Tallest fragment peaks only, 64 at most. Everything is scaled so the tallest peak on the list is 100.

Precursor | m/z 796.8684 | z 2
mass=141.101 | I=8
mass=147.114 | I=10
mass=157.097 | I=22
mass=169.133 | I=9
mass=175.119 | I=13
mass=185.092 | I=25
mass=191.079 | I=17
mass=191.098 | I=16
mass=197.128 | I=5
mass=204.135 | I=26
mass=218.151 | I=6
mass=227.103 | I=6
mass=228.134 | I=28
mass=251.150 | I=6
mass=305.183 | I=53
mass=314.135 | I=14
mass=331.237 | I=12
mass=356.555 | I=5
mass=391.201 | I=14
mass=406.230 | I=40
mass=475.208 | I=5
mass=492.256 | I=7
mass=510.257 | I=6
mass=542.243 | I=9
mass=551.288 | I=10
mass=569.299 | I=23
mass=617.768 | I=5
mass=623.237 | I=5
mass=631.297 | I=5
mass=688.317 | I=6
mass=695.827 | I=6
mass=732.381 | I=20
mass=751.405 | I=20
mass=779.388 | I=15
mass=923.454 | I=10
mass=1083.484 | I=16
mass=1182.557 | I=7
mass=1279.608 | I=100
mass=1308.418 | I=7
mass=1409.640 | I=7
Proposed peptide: SPEPVC[Carbamidomethyl]GC[Carbamidomethyl]THHLAK [99%]
Calculated mass: 1591.7235 Da
Share of listed intensity explained: 40%
Bonds covered: 8 of 13
Protein match: Secreted protein (SRIMR7_22570, A0ABY3Z3P5)
Peak labels:
147.114	y1+
157.097	a2+
185.092	b2+
218.151	y2+
314.135	b3+
331.237	y3+
510.257	b5+
542.243	y9++
631.297	y11-H2O++
695.827	y12-H2O++
923.454	y8+
1083.484	y9+
1182.557	y10+
1279.608	y11+

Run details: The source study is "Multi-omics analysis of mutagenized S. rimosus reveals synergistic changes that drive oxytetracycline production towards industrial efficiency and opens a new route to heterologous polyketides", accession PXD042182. The origin of the sample is Streptomyces rimosus subsp. rimosus. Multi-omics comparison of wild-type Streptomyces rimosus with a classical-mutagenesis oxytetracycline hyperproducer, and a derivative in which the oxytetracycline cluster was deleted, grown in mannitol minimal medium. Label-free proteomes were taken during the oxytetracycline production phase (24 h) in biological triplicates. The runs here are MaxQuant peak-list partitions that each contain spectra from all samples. Recorded for this sample: material: cells. Proteolytic enzyme: trypsin. Instrument = Q Exactive HF. These are deconvoluted peaks, so an ion of higher charge, the precursor included, can appear at its 1+ m/z.